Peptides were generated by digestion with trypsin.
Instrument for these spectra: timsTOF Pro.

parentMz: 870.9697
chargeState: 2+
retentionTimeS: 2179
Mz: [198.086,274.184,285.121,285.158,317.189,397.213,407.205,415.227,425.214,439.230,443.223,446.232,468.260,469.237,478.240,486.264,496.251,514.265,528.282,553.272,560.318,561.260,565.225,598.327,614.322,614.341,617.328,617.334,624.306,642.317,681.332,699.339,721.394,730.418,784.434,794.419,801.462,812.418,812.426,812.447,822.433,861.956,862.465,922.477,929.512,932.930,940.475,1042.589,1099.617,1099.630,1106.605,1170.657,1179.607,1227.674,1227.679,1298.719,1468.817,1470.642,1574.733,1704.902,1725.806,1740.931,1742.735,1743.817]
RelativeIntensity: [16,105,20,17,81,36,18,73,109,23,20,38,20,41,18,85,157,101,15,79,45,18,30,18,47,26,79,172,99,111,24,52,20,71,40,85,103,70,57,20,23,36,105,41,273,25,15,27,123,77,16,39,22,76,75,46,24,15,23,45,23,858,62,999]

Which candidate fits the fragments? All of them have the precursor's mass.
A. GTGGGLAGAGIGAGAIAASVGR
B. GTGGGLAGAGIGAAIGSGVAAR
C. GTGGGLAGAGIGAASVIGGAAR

Answer: B, GTGGGLAGAGIGAAIGSGVAAR. b and y ion matches: 16 for A, 19 for B and 17 for C.

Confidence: 99%
What each peak is: y3 = 317.189 | y6 = 560.318 | y7 = 617.334 | y8 = 730.418 | y9 = 801.462 | y11 = 929.512 | y12 = 1042.589 | y13 = 1099.617 | y14 = 1170.657 | y15 = 1227.679 | y15++ = 614.341 | y16 = 1298.719 | y18 = 1468.817 | b6 = 443.223 | b7 = 514.265 | b9 = 642.317 | b10 = 699.339 | b11 = 812.426 | b13 = 940.475 | y9-NH3 = 784.434 | b3-H2O = 198.086 | b6-H2O = 425.214 | b7-H2O = 496.251 | b8-H2O = 553.272 | b9-H2O = 624.306 | b10-H2O = 681.332 | b11-H2O = 794.419 | b13-H2O = 922.477 | b15-H2O = 1106.605 | a6 = 415.227 | a7 = 486.264 | a9 = 614.322 | parent-H2O++ = 861.956 | parent-NH3++ = 862.465 | parent = 1740.931